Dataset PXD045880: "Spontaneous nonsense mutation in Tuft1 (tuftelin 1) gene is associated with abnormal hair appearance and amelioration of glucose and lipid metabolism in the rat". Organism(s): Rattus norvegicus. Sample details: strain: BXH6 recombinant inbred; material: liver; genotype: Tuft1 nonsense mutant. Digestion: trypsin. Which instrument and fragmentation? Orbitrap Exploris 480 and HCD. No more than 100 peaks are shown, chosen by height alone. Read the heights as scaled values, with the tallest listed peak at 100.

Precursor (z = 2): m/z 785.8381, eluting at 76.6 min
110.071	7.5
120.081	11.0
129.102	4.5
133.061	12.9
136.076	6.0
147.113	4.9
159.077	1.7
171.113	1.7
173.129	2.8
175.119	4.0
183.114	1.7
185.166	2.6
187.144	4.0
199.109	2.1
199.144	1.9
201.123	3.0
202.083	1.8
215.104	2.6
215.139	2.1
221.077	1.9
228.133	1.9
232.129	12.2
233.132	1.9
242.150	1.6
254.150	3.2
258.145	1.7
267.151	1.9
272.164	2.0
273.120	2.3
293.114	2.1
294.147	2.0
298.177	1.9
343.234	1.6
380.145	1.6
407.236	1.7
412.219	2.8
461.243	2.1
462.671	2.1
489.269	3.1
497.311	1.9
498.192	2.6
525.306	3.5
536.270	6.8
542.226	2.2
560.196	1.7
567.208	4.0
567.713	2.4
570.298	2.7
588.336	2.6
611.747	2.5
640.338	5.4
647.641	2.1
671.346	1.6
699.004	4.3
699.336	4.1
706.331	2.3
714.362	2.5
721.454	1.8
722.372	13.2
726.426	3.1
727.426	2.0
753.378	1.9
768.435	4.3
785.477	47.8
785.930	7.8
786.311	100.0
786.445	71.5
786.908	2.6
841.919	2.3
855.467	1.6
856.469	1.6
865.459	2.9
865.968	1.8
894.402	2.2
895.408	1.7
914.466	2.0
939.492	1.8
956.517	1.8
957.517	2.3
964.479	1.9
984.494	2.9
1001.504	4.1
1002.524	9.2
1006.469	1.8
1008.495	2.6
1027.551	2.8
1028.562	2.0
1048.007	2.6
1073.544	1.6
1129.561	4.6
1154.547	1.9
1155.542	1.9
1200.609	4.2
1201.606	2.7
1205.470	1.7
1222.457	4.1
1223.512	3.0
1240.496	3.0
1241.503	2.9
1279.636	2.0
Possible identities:
1) GSGAC[+45.9877]GVNTMASSAVVN	fairly confident
Chemical formula: C60H103N19O24S3 | Monoisotopic mass: 1569.6585 Da | Precursor mass error: +2.0 ppm | Bonds covered: 6 of 16 | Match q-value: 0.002 | Measured neutral mass: 1569.662 Da | Residues whose order the peaks leave open: G1-G3, C5-S12, S13-A14
Peak annotations:
133.061 y1
232.129 y2
1222.457 b14-H2O
489.269 y5
1240.496 b14
1241.503 b14 M+1
215.104 y2-NH3
273.120 b4
233.132 y2 M+1
202.083 b3
560.196 b7-H2O